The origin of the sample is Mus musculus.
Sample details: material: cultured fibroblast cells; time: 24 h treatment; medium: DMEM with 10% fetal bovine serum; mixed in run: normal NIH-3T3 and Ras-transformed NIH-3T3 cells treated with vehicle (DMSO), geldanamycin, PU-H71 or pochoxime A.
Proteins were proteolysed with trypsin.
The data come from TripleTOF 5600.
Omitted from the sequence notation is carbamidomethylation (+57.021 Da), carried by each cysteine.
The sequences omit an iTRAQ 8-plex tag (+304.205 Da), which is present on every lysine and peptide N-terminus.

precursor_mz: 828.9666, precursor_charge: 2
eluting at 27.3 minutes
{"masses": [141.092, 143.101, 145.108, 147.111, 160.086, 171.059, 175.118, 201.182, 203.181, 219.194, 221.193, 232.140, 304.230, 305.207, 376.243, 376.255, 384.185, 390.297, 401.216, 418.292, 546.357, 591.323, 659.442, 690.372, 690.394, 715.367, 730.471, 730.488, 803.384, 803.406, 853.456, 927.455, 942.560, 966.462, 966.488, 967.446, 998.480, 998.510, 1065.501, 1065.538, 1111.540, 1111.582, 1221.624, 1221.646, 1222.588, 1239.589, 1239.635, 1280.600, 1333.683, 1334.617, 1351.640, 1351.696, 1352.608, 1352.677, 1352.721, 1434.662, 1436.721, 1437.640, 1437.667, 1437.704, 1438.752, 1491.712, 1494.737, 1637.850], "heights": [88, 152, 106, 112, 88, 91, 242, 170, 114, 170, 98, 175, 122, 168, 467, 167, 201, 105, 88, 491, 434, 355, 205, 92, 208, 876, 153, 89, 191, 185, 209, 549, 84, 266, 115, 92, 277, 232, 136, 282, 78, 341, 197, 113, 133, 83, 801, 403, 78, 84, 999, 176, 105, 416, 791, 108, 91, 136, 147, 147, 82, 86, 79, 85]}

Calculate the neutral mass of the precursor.
(m/z − 1.00728) × 2 = 1655.919 Da.

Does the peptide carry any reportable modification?
No, there is none to report.

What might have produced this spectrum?
IQIAPDSGGLPER
Est. probability: 99%

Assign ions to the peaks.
[(715.367, "y7"), (1239.635, "y12"), (927.455, "y9"), (418.292, "b1"), (546.357, "b2"), (1111.582, "y11"), (998.480, "y10"), (175.118, "y1"), (659.442, "b3"), (384.185, "y3-NH3"), (1221.624, "y12-H2O"), (730.471, "b4"), (1222.588, "y12-NH3"), (390.297, "a1"), (401.216, "y3"), (942.560, "b6")]

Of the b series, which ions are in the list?
b1, b2, b3, b4 and b6.